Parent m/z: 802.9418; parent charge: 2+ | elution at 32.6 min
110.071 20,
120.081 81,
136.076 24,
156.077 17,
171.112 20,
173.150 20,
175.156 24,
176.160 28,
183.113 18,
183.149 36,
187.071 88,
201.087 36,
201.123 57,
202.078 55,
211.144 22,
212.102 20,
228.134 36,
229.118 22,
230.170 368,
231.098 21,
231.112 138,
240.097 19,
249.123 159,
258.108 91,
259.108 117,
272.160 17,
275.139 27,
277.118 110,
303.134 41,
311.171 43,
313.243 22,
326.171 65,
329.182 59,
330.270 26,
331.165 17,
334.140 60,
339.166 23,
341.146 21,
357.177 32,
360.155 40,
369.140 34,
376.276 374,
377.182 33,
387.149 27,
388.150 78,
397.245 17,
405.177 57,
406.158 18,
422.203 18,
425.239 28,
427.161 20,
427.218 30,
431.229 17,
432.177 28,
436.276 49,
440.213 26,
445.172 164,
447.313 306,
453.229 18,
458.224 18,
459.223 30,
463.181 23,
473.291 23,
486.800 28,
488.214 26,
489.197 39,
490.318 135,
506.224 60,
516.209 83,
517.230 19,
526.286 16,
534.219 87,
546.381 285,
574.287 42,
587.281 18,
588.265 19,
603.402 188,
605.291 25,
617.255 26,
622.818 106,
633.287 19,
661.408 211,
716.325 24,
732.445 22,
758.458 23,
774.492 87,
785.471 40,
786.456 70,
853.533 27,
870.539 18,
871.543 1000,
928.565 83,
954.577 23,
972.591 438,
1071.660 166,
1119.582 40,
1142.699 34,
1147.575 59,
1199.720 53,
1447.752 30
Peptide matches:
- EFEGAVTPLDVAK(tmt), 99%
Modifications: a TMT 6/10/11-plex tag on K13 | Chemical formula: C70[13C]4H118N15[15N]O23 | Calculated monoisotopic mass: 1603.8660 Da | Error: +1.9 ppm | Intensity explained: 72% | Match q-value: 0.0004 | Protein: Threonine--tRNA ligase (thrS, A0A1Z3W040)
Peak identities: 120.081 -> imm(F); 171.112 -> internal AV; 183.113 -> internal VT-H2O; 183.149 -> internal PL-CO; 187.071 -> internal EG; 201.123 -> internal VT; 211.144 -> internal PL; 228.134 -> internal GAV; 229.118 -> internal LD; 230.170 -> whole tag; 240.097 -> internal EGA-H2O; 249.123 -> a2; 258.108 -> internal EGA; 259.108 -> b2-H2O; 272.160 -> internal AVT; 277.118 -> b2; 326.171 -> internal PLD; 329.182 -> internal GAVT; 334.140 -> internal FEG; 357.177 -> internal EGAV; 376.276 -> y1; 388.150 -> b3-H2O; 405.177 -> internal FEGA; 406.158 -> b3; 425.239 -> internal PLDV; 427.218 -> internal TPLD; 436.276 -> y6++; 445.172 -> b4-H2O; 447.313 -> y2; 463.181 -> b4; 486.800 -> y7++; 506.224 -> a5; 516.209 -> b5-H2O; 534.219 -> b5; 546.381 -> y3; 605.291 -> a6; 633.287 -> b6; 661.408 -> y4; 716.325 -> b7-H2O; 774.492 -> y5; 853.533 -> y6-H2O; 871.543 -> y6; 954.577 -> y7-H2O; 972.591 -> y7; 1071.660 -> y8; 1142.699 -> y9; 1199.720 -> y10

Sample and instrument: The sample was obtained from Chryseobacterium sp. P567. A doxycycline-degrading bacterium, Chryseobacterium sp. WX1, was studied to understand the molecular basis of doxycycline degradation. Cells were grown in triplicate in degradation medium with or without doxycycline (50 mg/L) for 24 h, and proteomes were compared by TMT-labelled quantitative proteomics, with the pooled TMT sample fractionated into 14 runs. The sample: strain: WX1; material: cells; time: 24 h; medium: doxycycline degradation medium. Digestion protease: trypsin. Which instrument and fragmentation? Orbitrap Exploris 480 and HCD.